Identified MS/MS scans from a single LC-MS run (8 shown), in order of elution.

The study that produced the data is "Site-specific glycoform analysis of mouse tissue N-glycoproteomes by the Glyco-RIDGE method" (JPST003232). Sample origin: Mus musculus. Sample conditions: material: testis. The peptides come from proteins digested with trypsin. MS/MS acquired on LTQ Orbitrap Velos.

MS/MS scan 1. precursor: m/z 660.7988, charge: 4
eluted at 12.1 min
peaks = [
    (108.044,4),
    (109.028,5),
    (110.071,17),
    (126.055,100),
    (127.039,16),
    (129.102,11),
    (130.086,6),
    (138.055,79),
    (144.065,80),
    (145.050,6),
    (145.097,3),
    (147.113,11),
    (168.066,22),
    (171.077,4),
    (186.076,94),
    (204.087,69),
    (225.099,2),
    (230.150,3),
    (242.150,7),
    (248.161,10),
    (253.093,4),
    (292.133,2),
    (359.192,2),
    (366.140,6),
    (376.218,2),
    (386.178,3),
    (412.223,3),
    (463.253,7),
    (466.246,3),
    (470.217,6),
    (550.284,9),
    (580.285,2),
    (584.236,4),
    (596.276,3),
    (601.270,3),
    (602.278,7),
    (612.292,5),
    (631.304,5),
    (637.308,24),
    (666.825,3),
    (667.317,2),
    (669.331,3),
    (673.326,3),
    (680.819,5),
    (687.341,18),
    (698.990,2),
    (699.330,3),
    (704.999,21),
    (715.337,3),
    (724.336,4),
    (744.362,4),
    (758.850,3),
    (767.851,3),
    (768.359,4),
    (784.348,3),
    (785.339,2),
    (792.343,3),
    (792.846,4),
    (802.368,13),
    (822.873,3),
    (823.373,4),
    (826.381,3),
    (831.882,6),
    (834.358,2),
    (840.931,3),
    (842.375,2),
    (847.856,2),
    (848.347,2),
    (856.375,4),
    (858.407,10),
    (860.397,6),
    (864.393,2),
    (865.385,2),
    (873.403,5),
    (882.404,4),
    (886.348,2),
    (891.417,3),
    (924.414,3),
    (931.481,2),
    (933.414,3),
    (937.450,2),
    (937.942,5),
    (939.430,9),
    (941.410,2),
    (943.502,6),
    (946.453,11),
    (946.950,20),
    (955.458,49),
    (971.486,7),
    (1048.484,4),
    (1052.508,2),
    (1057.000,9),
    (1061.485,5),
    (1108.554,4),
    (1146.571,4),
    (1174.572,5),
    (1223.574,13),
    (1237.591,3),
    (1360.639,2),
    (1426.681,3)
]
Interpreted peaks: {"147.11": "y(1) +K", "248.16": "y(2) +T", "376.22": "y(3) +Q", "463.25": "y(4) +S", "550.28": "y(5) +S", "687.34": "y(6) +H", "802.37": "y(7) +D", "939.43": "y(8) +H", "470.22": "y(8)++", "1052.51": "y(9) +L", "1237.59": "y(11) +AN", "840.93": "y(15)++", "386.18": "b(3) +NDR", "673.33": "b(6) +STV", "744.36": "b(7) +A", "858.41": "b(8) +N", "971.49": "b(9) +L", "1108.55": "b(10) +H", "1223.57": "b(11) +D", "612.29": "b(11)++", "1360.64": "b(12) +H", "680.82": "b(12)++", "724.34": "b(13)++ +S", "767.85": "b(14)++ +S", "831.88": "b(15)++ +Q", "882.40": "b(16)++ +T", "129.10": "y(1)-H2O", "130.09": "y(1)-NH3", "230.15": "y(2)-H2O", "359.19": "y(3)-NH3", "669.33": "y(6)-H2O", "785.34": "y(7)-NH3", "715.34": "b(13)-H2O++", "758.85": "b(14)-H2O++", "822.87": "b(15)-H2O++", "823.37": "b(15)-NH3++", "873.40": "b(16)-H2O++", "138.06": "HexNAc fragment oxonium", "144.07": "HexNAc fragment oxonium", "168.07": "HexNAc-2H2O oxonium", "186.08": "HexNAc-H2O oxonium", "204.09": "HexNAc oxonium", "366.14": "HexHexNAc oxonium", "637.31": "Y0+++", "705.00": "Y1+++", "955.46": "Y0++", "1057.00": "Y1++", "225.10": "internal HS", "253.09": "internal HD", "110.07": "immonium H", "768.36": "b(14)++ 13C"}
Candidate sequences: {"NDRSTVANLHDHSSQTK with O-linked sugar of composition HexNAc2Hex2 (+730.264 Da); the site is not settled": "90%"}

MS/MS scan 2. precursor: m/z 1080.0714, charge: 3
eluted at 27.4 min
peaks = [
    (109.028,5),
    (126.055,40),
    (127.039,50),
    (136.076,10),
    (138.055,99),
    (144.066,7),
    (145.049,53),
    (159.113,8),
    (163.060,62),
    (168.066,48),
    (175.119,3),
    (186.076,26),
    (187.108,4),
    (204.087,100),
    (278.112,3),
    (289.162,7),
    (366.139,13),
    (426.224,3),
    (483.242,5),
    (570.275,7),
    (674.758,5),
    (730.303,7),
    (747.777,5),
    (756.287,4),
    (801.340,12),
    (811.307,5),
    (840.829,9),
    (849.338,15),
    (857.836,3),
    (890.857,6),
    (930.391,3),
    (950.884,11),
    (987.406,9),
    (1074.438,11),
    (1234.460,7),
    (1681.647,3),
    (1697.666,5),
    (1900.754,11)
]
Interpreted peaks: {"175.12": "y(1) +R", "289.16": "y(2) +N", "426.22": "y(3) +H", "483.24": "y(4) +G", "570.28": "y(5) +S", "730.30": "y(6) +C(cam)", "801.34": "y(7) +A", "930.39": "y(8) +E", "987.41": "y(9) +G", "1074.44": "y(10) +S", "1234.46": "y(11) +C(cam)", "674.76": "y(12)++ +N", "756.29": "y(13)++ +Y", "187.11": "b(2) +SV", "747.78": "y(13)-NH3++", "159.11": "a(2)", "138.06": "HexNAc fragment oxonium", "144.07": "HexNAc fragment oxonium", "168.07": "HexNAc-2H2O oxonium", "186.08": "HexNAc-H2O oxonium", "204.09": "HexNAc oxonium", "366.14": "HexHexNAc oxonium", "849.34": "Y0++", "950.88": "Y1++", "1697.67": "Y0", "1900.75": "Y1", "278.11": "internal YN", "136.08": "immonium Y"}
Candidate sequences: {"SVYN(HexNAc2Hex7)C(cam)SGEAC(cam)SGHNR": "90%"}
Theoretical neutral mass: 3237.1967 Da
Error: -1.3 ppm
Protein: Alpha-N-acetylglucosaminidase (Naglu, O88325)

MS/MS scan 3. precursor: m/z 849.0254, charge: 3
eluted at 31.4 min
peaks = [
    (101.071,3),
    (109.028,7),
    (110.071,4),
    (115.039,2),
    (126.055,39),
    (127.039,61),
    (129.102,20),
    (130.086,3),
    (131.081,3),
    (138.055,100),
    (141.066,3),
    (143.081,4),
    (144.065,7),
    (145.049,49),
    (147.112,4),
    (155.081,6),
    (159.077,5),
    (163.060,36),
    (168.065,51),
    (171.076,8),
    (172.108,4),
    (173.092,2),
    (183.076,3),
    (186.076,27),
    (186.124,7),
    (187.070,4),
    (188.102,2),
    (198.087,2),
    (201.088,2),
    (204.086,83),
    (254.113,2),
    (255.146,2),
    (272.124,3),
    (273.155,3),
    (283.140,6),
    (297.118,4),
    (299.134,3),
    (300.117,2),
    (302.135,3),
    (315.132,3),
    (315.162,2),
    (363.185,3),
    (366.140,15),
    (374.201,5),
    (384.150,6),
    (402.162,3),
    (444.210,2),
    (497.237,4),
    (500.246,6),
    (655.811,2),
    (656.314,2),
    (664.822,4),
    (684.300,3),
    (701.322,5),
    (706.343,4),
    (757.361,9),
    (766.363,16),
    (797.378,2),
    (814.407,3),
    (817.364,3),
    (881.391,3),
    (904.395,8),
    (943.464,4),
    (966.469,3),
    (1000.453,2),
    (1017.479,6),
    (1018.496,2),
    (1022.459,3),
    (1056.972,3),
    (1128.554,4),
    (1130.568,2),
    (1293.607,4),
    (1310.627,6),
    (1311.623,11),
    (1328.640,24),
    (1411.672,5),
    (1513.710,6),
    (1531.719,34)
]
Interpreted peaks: {"147.11": "y(1) +K", "363.19": "y(3) +SE", "500.25": "y(4) +H", "701.32": "y(6) +SN", "814.41": "y(7) +L", "1128.55": "y(10) +NSL", "201.09": "b(2) +EA", "315.13": "b(3) +N", "402.16": "b(4) +S", "966.47": "b(9)", "129.10": "y(1)-H2O", "130.09": "y(1)-NH3", "299.13": "y(5)-NH3++", "684.30": "y(6)-NH3", "797.38": "y(7)-NH3", "183.08": "b(2)-H2O", "297.12": "b(3)-H2O", "384.15": "b(4)-H2O", "497.24": "b(5)-H2O", "173.09": "a(2)", "138.06": "HexNAc fragment oxonium", "144.07": "HexNAc fragment oxonium", "168.07": "HexNAc-2H2O oxonium", "186.08": "HexNAc-H2O oxonium", "204.09": "HexNAc oxonium", "366.14": "HexHexNAc oxonium", "664.82": "Y0++", "766.36": "Y1++", "1328.64": "Y0", "1531.72": "Y1", "110.07": "immonium H"}
Candidate sequences: {"EANSLLSN(HexNAc2Hex5)HSEK": "90%"}
Theoretical neutral mass: 2544.0597 Da
Error: -2.1 ppm
Protein: Laminin subunit alpha-1 (Lama1, P19137)

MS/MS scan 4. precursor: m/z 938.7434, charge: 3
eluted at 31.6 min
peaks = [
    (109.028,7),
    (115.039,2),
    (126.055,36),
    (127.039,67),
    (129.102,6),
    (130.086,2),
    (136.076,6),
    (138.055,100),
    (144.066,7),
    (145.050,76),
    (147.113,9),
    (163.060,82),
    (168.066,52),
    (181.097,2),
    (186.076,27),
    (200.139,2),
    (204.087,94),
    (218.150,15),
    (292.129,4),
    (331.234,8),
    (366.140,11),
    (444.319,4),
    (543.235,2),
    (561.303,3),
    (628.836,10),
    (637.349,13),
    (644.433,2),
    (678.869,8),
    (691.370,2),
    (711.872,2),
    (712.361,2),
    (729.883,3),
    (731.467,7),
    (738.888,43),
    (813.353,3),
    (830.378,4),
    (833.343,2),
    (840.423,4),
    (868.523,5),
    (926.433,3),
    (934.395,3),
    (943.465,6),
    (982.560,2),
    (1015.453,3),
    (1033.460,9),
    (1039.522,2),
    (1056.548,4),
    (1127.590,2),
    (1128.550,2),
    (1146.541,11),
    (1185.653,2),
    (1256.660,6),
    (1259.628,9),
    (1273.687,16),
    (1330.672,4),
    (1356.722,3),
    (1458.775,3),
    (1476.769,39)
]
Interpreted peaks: {"147.11": "y(1) +K", "218.15": "y(2) +A", "331.23": "y(3) +I", "444.32": "y(4) +I", "644.43": "y(6) +TV", "731.47": "y(7) +S", "868.52": "y(8) +H", "982.56": "y(9) +N", "292.13": "b(2) +YQ", "543.24": "b(4) +NH", "830.38": "b(7) +STV", "943.47": "b(8) +I", "1056.55": "b(9) +I", "1127.59": "b(10) +A", "129.10": "y(1)-H2O", "130.09": "y(1)-NH3", "200.14": "y(2)-H2O", "813.35": "b(7)-NH3", "926.43": "b(8)-NH3", "1039.52": "b(9)-NH3", "138.06": "HexNAc fragment oxonium", "144.07": "HexNAc fragment oxonium", "168.07": "HexNAc-2H2O oxonium", "186.08": "HexNAc-H2O oxonium", "204.09": "HexNAc oxonium", "366.14": "HexHexNAc oxonium", "637.35": "Y0++", "738.89": "Y1++", "840.42": "Y2++", "1273.69": "Y0", "1476.77": "Y1", "136.08": "immonium Y"}
Candidate sequences: {"YQN(HexNAc2Hex7)HSTVIIAK": "90%"}
Theoretical neutral mass: 2813.2111 Da
Error: -1.0 ppm
Protein: Protein disulfide-isomerase-like protein of the testis (Pdilt, Q9DAN1)

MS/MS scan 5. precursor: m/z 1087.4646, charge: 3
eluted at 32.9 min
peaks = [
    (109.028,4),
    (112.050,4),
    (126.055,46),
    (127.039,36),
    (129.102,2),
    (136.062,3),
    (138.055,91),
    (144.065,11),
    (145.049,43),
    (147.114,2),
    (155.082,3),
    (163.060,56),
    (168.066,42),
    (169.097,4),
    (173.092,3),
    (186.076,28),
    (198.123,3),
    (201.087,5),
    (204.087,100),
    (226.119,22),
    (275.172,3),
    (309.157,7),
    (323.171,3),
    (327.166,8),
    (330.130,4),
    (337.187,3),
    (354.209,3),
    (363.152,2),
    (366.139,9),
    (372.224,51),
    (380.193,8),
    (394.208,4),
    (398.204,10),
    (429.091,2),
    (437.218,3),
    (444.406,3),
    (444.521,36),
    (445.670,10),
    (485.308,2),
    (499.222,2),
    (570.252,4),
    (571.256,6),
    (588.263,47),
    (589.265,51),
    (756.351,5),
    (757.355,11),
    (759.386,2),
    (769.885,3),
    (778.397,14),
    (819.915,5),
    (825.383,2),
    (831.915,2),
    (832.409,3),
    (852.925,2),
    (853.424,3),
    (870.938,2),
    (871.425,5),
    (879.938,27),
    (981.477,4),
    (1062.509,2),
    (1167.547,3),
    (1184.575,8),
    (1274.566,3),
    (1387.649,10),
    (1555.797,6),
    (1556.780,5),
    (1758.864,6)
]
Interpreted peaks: {"147.11": "y(1) +K", "275.17": "y(2) +Q", "372.22": "y(3) +P", "485.31": "y(4) +I", "323.17": "y(5)++ +C(cam)", "759.39": "y(6) +N", "380.19": "y(6)++", "1184.58": "b(10)", "129.10": "y(1)-H2O", "1167.55": "b(10)-NH3", "138.06": "HexNAc fragment oxonium", "144.07": "HexNAc fragment oxonium", "168.07": "HexNAc-2H2O oxonium", "186.08": "HexNAc-H2O oxonium", "204.09": "HexNAc oxonium", "366.14": "HexHexNAc oxonium", "778.40": "Y0++", "879.94": "Y1++", "981.48": "Y2++", "1062.51": "Y3++", "1555.80": "Y0", "1758.86": "Y1", "198.12": "internal PQ-CO", "226.12": "internal PQ"}
Candidate sequences: {"KPLN(HexNAc2Hex8)NTENC(cam)IPQK picked at isotope +2": "90%"}
Theoretical neutral mass: 3257.3638 Da
Protein: Cystatin-8 (Cst8, P32766)

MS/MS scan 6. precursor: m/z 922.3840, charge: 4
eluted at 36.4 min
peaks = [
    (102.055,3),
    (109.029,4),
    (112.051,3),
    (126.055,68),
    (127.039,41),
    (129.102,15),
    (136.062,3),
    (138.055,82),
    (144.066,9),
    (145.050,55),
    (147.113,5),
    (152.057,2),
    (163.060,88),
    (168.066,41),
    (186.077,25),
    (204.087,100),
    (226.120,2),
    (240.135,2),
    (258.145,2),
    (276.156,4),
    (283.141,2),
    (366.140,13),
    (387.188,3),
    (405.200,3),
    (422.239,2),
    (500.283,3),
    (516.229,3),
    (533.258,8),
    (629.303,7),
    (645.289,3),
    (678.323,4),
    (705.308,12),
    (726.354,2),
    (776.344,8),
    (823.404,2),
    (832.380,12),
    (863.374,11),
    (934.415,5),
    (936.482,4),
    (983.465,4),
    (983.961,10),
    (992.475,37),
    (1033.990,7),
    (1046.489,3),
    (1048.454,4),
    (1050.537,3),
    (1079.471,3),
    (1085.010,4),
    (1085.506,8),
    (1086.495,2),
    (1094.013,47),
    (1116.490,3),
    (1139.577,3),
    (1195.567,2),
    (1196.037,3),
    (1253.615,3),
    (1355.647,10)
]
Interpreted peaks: {"147.11": "y(1) +K", "276.16": "y(2) +E", "405.20": "y(3) +E", "533.26": "y(4) +Q", "705.31": "y(6) +GD", "776.34": "y(7) +A", "863.37": "y(8) +S", "934.42": "y(9) +A", "1048.45": "y(10) +N", "1355.65": "y(13) +PPL", "678.32": "y(13)++", "629.30": "b(6)", "726.35": "b(7) +P", "823.40": "b(8) +P", "936.48": "b(9) +L", "1050.54": "b(10) +N", "129.10": "y(1)-H2O", "258.15": "y(2)-H2O", "387.19": "y(3)-H2O", "516.23": "y(4)-NH3", "138.06": "HexNAc fragment oxonium", "144.07": "HexNAc fragment oxonium", "168.07": "HexNAc-2H2O oxonium", "186.08": "HexNAc-H2O oxonium", "204.09": "HexNAc oxonium", "366.14": "HexHexNAc oxonium", "992.48": "Y0++", "1094.01": "Y1++", "1195.57": "Y2++", "422.24": "internal PPLN", "102.06": "immonium E"}
Candidate sequences: {"NGTRAEPPLNASAGDQEEK plus an N-glycan of composition HexNAc2Hex8 (+1702.581 Da), site not determined": "90%"}

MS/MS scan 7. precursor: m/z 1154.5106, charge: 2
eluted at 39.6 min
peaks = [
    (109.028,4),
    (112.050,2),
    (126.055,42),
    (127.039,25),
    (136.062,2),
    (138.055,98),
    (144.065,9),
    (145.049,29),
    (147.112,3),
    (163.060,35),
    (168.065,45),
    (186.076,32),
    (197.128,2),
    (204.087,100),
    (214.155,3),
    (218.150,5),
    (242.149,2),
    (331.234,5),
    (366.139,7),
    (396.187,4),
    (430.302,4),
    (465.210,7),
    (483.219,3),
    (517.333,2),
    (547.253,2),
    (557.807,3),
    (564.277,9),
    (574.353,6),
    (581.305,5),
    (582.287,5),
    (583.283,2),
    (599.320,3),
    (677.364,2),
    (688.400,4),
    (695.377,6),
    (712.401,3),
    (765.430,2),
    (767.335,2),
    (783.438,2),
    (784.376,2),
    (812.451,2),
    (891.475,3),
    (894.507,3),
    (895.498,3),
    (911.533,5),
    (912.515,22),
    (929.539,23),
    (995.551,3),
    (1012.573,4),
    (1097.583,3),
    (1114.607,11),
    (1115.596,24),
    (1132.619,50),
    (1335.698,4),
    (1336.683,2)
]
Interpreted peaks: {"147.11": "y(1) +K", "218.15": "y(2) +A", "331.23": "y(3) +I", "430.30": "y(4) +V", "517.33": "y(5) +S", "574.35": "y(6) +G", "688.40": "y(7) +N", "242.15": "b(2) +QL", "599.32": "b(6)", "712.40": "b(7) +I", "783.44": "b(8) +A", "396.19": "b(4)-NH3", "483.22": "b(5)-NH3", "581.31": "b(6)-H2O", "582.29": "b(6)-NH3", "695.38": "b(7)-NH3", "765.43": "b(8)-H2O", "214.16": "a(2)", "138.06": "HexNAc fragment oxonium", "144.07": "HexNAc fragment oxonium", "168.07": "HexNAc-2H2O oxonium", "186.08": "HexNAc-H2O oxonium", "204.09": "HexNAc oxonium", "366.14": "HexHexNAc oxonium", "929.54": "Y0", "1132.62": "Y1", "1335.70": "Y2"}
Candidate sequences: {"QLN(HexNAc2Hex6)GSVIAK": "90%"}
Theoretical neutral mass: 2307.0099 Da
Error: -1.4 ppm
Protein: CD109 antigen (Cd109, Q8R422)

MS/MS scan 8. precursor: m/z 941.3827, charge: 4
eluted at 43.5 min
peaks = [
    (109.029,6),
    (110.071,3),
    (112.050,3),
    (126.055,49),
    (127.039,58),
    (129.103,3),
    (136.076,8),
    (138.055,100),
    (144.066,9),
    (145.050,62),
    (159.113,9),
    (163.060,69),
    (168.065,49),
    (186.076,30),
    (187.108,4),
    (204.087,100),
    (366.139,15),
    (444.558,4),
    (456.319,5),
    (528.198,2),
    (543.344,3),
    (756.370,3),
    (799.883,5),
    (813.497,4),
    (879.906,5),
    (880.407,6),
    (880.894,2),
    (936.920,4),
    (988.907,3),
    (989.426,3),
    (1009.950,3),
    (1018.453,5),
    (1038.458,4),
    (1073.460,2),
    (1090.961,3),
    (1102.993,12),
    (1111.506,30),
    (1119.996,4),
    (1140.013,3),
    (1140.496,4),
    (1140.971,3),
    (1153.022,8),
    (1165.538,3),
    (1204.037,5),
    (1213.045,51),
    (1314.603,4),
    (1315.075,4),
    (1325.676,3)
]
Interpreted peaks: {"456.32": "y(4)", "543.34": "y(5) +S", "813.50": "y(7) +NR", "1325.68": "y(12)", "756.37": "y(14)++ +GE", "799.88": "y(15)++ +S", "879.91": "y(16)++ +C(cam)", "936.92": "y(17)++ +N", "1018.45": "y(18)++ +Y", "187.11": "b(2) +SV", "988.91": "b(18)++", "1038.46": "b(19)++ +V", "129.10": "y(1)-H2O", "1009.95": "y(18)-NH3++", "159.11": "a(2)", "138.06": "HexNAc fragment oxonium", "144.07": "HexNAc fragment oxonium", "168.07": "HexNAc-2H2O oxonium", "186.08": "HexNAc-H2O oxonium", "204.09": "HexNAc oxonium", "366.14": "HexHexNAc oxonium", "528.20": "Hex2HexNAc oxonium", "1111.51": "Y0++", "1213.05": "Y1++", "1314.60": "Y2++", "110.07": "immonium H", "136.08": "immonium Y", "880.41": "y(16)++ 13C"}
Candidate sequences: {"SVYNC(cam)SGEAC(cam)SGHNRSPLVK plus an N-glycan near 1541 Da; its composition is open": "90%"}